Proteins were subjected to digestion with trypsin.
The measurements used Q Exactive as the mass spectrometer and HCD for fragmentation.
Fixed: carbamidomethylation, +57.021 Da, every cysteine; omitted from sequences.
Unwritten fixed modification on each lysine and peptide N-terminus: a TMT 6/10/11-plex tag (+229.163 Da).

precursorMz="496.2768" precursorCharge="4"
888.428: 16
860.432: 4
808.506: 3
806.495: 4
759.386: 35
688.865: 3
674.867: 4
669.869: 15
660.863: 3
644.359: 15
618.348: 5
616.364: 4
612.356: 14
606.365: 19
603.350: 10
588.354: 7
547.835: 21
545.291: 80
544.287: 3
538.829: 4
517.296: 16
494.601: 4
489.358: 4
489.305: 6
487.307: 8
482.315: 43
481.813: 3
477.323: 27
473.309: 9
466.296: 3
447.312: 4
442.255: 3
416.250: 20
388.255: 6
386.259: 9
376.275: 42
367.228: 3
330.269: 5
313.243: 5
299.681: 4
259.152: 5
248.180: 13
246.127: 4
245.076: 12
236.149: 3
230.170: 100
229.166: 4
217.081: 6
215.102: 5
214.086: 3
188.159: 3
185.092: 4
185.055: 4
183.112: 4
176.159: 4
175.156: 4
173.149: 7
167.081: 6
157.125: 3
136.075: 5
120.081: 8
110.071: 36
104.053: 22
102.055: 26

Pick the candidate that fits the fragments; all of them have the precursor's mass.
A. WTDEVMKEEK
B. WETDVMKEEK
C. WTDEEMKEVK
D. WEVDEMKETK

Option D.

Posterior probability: 0.99
Labelled peaks: 102.055 = imm(E), 104.053 = imm(M), 215.102 = VD internal, 217.081 = DE-CO internal, 230.170 = intact tag, 245.076 = DE internal, 376.275 = y1, 388.255 = a1, 416.250 = b1, 473.309 = y4-H2O^2, 477.323 = y2, 482.315 = y4^2, 487.307 = KE internal, 489.305 = MK internal, 517.296 = a2, 538.829 = y5-H2O^2, 545.291 = b2, 547.835 = y5^2, 588.354 = y3-H2O, 603.350 = y6-H2O^2, 606.365 = y3, 612.356 = y6^2, 616.364 = a3, 618.348 = EMK internal, 644.359 = b3, 660.863 = y7-H2O^2, 669.869 = y7^2, 688.865 = b7^2, 759.386 = b4, 860.432 = a5, 888.428 = b5